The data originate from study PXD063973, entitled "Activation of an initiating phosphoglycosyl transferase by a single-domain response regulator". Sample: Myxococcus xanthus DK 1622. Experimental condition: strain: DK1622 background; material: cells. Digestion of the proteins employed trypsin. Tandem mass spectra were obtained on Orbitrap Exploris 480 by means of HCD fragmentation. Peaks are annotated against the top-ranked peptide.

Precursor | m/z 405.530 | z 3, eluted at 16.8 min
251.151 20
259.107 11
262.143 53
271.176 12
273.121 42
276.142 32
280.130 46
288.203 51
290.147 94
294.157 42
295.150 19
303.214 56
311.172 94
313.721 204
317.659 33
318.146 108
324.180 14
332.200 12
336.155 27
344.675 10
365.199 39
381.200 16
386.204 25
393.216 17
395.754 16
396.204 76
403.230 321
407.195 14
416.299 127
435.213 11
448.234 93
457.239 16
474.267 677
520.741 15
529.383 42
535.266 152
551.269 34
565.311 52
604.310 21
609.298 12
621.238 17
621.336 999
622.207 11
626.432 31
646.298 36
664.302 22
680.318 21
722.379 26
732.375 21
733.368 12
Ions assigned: 288.203: y2 +LR, 448.234: y3 +C(cam), 535.266: y4 +S, 664.302: y5 +E, 294.157: b3 +GVH, 365.199: b4 +A, 551.269: b5 +W, 276.142: b5(2+), 680.318: b6 +E, 520.741: b9(2+) +SC(cam)L, 271.176: y2-NH3, 646.298: y5-H2O
Best hit: GVHAWESC(cam)LR (90%)
Modified residues: carbamidomethylation on C8
Calculated monoisotopic mass: 1213.5662 Da
Share of listed intensity explained: 14%
Cleavages seen: 7 of 9
Neutral mass: 1213.568 Da
Order taken from the database: G1-H3